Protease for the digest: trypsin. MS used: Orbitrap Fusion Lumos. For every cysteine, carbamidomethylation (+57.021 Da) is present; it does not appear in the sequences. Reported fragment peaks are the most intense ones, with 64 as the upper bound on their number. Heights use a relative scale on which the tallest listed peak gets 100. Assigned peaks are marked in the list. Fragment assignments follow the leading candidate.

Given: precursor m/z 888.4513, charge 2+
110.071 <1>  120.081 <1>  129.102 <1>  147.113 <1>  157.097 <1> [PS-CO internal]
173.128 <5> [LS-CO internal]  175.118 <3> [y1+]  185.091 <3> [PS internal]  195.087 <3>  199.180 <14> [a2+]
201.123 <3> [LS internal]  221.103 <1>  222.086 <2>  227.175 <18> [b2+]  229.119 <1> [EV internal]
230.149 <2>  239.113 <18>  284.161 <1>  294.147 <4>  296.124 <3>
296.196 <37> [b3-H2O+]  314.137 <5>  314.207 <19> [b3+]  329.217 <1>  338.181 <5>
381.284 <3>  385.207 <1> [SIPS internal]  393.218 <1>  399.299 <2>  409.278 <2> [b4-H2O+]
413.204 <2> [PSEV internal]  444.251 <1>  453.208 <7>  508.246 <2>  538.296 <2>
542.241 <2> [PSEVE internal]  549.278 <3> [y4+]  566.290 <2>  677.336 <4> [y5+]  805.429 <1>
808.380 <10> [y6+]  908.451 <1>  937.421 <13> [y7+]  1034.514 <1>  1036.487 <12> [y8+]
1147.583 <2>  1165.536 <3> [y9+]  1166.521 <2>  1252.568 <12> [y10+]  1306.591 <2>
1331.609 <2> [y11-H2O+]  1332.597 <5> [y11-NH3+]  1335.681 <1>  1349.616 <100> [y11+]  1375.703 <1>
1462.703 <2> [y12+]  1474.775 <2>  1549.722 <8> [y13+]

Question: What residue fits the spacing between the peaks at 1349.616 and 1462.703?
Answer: The two peaks differ by 113.087; this matches leucine or isoleucine (L/I), residue mass 113.084.

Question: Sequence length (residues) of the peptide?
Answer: The peptide is 15 residues long.

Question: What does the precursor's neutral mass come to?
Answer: Neutral mass = 2 × (m/z − 1.00728) = 1774.888 Da.

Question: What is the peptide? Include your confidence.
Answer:
- ILSIPSEVEMQCTLR | 0.99

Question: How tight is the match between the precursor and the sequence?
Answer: Calculated m/z 888.4551 implies an error of -4.3 ppm.

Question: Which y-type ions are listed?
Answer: y1, y4, y5, y6, y7, y8, y9, y10, y11, y12 and y13.

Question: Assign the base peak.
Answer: m/z 1349.616 represents y11+, namely the last 11 residues (PSEVEMQCTLR), charge 1+.